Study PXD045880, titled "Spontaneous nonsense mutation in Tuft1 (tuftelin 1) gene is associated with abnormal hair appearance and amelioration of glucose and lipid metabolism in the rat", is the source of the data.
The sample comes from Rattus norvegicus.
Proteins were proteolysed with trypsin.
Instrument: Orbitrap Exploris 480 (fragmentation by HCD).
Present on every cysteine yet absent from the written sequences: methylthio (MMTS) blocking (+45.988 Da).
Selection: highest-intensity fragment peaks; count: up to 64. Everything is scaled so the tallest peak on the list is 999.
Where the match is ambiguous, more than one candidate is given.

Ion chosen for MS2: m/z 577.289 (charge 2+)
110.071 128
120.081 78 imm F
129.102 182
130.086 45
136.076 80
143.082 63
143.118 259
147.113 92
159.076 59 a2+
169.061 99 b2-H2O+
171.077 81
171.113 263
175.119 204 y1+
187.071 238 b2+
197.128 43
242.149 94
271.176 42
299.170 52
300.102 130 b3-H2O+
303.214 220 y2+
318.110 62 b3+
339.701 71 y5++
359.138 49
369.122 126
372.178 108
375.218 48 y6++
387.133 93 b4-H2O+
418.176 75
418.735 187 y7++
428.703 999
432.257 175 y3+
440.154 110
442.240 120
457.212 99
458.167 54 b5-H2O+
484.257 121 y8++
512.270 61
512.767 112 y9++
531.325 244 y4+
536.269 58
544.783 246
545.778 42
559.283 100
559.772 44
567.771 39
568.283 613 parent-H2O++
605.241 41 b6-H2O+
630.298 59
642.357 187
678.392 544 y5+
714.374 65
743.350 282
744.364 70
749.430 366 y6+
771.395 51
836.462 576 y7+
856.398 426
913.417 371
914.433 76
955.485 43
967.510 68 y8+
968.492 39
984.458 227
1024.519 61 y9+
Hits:
1. EGMSAFVEKR (very strong)
Elemental formula: C49H80N14O16S
Monoisotopic mass: 1152.5597 Da
Cleavages seen: 9 of 9
Species: Rattus norvegicus
Order taken from the database: none